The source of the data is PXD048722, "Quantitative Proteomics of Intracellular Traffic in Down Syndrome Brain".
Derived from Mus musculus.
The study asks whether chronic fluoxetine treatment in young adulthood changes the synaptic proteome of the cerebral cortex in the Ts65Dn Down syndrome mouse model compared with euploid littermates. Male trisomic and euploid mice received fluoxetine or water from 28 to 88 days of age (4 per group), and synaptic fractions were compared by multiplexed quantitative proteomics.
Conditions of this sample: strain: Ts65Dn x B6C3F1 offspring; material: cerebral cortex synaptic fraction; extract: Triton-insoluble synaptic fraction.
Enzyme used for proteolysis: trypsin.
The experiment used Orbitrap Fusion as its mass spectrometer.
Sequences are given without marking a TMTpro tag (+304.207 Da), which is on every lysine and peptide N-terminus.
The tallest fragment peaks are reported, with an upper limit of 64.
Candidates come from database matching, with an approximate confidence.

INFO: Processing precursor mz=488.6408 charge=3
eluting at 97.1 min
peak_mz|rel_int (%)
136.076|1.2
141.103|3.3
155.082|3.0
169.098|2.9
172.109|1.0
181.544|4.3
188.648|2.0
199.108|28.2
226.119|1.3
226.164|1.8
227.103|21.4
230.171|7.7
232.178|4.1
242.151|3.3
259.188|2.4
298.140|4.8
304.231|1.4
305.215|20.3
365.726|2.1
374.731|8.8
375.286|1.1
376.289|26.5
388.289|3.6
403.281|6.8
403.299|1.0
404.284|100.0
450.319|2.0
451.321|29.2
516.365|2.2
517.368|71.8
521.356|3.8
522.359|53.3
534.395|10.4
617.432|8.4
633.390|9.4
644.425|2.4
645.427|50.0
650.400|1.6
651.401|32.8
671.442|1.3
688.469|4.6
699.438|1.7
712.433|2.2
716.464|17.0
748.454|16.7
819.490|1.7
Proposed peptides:
#1 VIQAPEAK (firm, 99%)
Mods: only the fixed ones | Molecular formula: C54[13C]14H116N12[15N]4O18 | Calculated mass: 1462.9005 Da | Mass error: +0.1 ppm | Share of listed intensity explained: 89% | Backbone bonds with an ion: 7 of 7 | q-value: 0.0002 | Protein: Importin-5 (Ipo5, Q8BKC5) | Neutral mass: 1462.901 Da
Marked peaks: AP-CO internal (141.103), AP internal (169.098), PE-CO internal (199.108), y1^2 (226.164), PE internal (227.103), IQ internal (242.151), APE internal (298.140), cleaved tag (305.215), y4-H2O^2 (365.726), y4^2 (374.731), a1 (376.289), b1 (404.284), y1 (451.321), b2 (517.368), y2 (522.359), a3 (617.432), y3-H2O (633.390), b3 (645.427), y3 (651.401), a4 (688.469), b4-NH3 (699.438), b4 (716.464), y4 (748.454), y5 (819.490)